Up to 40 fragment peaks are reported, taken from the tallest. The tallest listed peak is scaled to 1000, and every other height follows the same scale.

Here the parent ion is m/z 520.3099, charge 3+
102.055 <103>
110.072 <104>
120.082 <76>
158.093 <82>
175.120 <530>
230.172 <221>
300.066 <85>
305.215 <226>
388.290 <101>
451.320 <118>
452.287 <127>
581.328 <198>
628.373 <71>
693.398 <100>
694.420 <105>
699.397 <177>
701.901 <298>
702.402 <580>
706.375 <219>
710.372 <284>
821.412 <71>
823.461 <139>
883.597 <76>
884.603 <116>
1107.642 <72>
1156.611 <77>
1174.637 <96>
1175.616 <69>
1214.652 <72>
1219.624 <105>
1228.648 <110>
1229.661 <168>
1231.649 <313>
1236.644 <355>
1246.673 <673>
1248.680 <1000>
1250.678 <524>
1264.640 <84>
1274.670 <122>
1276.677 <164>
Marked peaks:
175.120	y1
1107.642	y6
452.287	b1
581.328	b2
710.372	b3
823.461	b4
628.373	b5(2+)
158.093	y1-NH3
102.055	imm E
120.082	imm F
305.215	cleaved tag
ID: [+304.2071]-FEEIK[+304.2071]ER
Match confidence: high, 99%
PTMs: a TMTpro tag on the N-terminus and a TMTpro tag on K5; Chemical formula: C58[13C]14H117N13[15N]4O20; Calculated monoisotopic mass: 1557.9012 Da; Precursor mass error: +4.3 ppm; Matched intensity: 23%; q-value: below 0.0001; Taxon: Mus musculus; Residues whose order the peaks leave open: none

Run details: Material from Mus musculus was analysed. Protein cleavage by trypsin. Spectra were acquired on Orbitrap Fusion Lumos.